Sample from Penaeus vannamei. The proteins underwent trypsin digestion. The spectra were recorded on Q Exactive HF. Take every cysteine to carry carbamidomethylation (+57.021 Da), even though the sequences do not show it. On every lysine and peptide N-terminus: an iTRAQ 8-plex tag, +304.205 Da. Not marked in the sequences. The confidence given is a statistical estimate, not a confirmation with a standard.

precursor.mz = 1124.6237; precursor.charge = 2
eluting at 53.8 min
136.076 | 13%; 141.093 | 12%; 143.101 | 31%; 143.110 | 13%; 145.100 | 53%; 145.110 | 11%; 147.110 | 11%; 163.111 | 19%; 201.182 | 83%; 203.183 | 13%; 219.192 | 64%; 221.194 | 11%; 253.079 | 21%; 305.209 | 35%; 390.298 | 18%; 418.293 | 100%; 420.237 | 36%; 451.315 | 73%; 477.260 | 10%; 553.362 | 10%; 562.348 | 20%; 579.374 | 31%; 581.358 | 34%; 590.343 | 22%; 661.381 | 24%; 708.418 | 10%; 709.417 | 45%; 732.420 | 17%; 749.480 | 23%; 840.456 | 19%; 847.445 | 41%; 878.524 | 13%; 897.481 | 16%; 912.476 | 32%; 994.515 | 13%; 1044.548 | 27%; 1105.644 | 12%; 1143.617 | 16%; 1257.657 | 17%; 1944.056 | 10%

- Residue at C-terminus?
  Lysine (K).

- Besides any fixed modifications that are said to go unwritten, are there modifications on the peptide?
  None to report.

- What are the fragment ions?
  y1 +K = 451.315; y2 +Q = 579.374; y4 +GL = 749.480; y5 +E = 878.524; y7 +NI = 1105.644; b1 +L = 418.293; b2 +Y = 581.358; b3 +Q = 709.417; b4 +M = 840.456; b5 +G = 897.481; b6 +F = 1044.548; b7 +V = 1143.617; b8 +N = 1257.657; y2-NH3 = 562.348; a1 = 390.298; a2 = 553.362; imm. Y = 136.076; intact tag = 305.209

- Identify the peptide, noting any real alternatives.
  1. LYQMGFVNIEGLQK	0.99

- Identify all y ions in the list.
  y1, y2, y4, y5 and y7.